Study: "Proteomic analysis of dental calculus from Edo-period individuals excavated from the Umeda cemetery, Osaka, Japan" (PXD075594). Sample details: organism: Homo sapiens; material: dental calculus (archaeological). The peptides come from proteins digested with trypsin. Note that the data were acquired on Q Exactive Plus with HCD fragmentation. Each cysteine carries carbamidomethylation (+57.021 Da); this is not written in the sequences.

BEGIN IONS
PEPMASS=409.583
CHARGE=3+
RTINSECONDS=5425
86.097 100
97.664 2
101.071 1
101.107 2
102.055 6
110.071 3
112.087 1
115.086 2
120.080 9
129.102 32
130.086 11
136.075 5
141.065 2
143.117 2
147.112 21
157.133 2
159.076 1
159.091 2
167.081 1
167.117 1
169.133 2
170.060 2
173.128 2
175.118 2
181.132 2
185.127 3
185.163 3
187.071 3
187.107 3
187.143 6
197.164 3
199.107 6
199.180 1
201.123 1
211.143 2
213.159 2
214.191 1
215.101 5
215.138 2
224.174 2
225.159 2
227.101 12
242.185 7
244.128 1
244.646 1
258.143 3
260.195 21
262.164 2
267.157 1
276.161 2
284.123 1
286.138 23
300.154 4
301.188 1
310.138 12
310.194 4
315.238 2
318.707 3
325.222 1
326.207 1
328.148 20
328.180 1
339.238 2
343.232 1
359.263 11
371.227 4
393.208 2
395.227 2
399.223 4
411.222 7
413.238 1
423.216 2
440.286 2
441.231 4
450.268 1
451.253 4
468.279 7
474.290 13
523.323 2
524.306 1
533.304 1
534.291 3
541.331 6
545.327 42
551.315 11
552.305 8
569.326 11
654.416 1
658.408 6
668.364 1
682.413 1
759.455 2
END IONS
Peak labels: y(1) +K 147.11, y(2) +L 260.20, y(3) +V 359.26, y(4) +D 474.29, y(5) +A 545.33, y(6) +I 658.41, y(7) +T 759.46, b(2) +KL 242.19, b(3) +P 339.24, b(4) +Q[Deamidated] 468.28, b(5) +T 569.33, b(6) +I 682.41, y(1)-H2O 129.10, y(1)-NH3 130.09, y(7)-H2O(2+) 371.23, b(2)-H2O 224.17, b(2)-NH3 225.16, b(4)-H2O 450.27, b(4)-NH3 451.25, b(5)-H2O 551.32, b(5)-NH3 552.31, b(5)-H2O(2+) 276.16, a(1) 101.11, a(2) 214.19, a(4) 440.29, a(5) 541.33, a(6) 654.42, internal-IA-CO 157.13, internal-AD-CO 159.08, internal-IA 185.13, internal-VL-CO 185.16, internal-AD 187.07, internal-DV-CO 187.11, internal-TI-CO 187.14, internal-PQ[Deamidated]-CO 199.11, internal-LP 211.14, internal-VL 213.16, internal-DV 215.10, internal-TI 215.14, internal-PQ[Deamidated] 227.10, internal-ADV 286.14, internal-IAD 300.15, internal-PQ[Deamidated]T-H2O 310.14, internal-PQ[Deamidated]T 328.15, internal-IADV 399.22, internal-LPQ[Deamidated]T 441.23, Imm-L/I 86.10
Sequence: KLPQ[Deamidated]TIADVLK [very strong]
Modified residues: deamidation on Q4; Formula: C56H99N13O17; Matched intensity: 82%; Bonds covered: 9 of 10; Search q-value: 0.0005; Residues whose order the peaks leave open: K1-L2